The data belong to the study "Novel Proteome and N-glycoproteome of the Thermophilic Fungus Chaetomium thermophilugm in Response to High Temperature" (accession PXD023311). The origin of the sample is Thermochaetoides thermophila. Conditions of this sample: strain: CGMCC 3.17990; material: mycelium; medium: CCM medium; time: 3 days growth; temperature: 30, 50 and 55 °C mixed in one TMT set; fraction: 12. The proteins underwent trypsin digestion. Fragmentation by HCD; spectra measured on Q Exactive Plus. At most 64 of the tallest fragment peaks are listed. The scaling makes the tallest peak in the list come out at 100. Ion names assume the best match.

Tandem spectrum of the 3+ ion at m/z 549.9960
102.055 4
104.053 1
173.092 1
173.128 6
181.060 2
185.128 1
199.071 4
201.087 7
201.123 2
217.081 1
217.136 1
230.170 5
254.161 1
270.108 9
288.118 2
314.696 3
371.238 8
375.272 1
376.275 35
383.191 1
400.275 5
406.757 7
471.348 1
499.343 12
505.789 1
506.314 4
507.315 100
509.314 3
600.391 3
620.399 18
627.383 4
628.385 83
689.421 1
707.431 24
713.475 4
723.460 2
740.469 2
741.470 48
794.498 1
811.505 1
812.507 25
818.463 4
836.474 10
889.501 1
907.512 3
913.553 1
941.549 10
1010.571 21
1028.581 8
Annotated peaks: 376.275 y1 +K(tmt), 507.315 y2 +M, 254.161 y2^2+, 620.399 y3 +I, 707.431 y4 +S, 836.474 y5 +E, 907.512 y6 +A, 400.275 b2 +(tmt)-GL, 499.343 b3 +V, 628.385 b4 +E, 741.470 b5 +I, 812.507 b6 +A, 941.549 b7 +E, 1028.581 b8 +S, 689.421 y4-18, 818.463 y5-18, 889.501 y6-18, 723.460 b5-18, 794.498 b6-18, 1010.571 b8-18, 471.348 a3, 600.391 a4, 713.475 a5, 913.553 a7, 173.092 int AE-28, 173.128 int SI-28, 185.128 int IA, 199.071 int ES-18, 201.087 int AE, 201.123 int SI, 217.081 int ES, 270.108 int AES-18, 288.118 int AES, 102.055 Imm-E, 104.053 Imm-M, 230.170 tag ion
Best hit: (tmt)-GLVEIAESIMK(tmt) - 99%
Mods: a TMT 6/10/11-plex tag on the N-terminus and a TMT 6/10/11-plex tag on K11
Formula: C68[13C]8H132N14[15N]2O21S
Error: -1.3 ppm
Intensity explained: 92%
Bond coverage: 9 of 10
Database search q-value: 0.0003
Protein match: Aromatic-L-amino-acid decarboxylase-like protein (CTHT_0032830, G0S5G0)
Position in protein: 494-504
Measured neutral mass: 1646.966 Da
Residues whose order the peaks leave open: G1-L2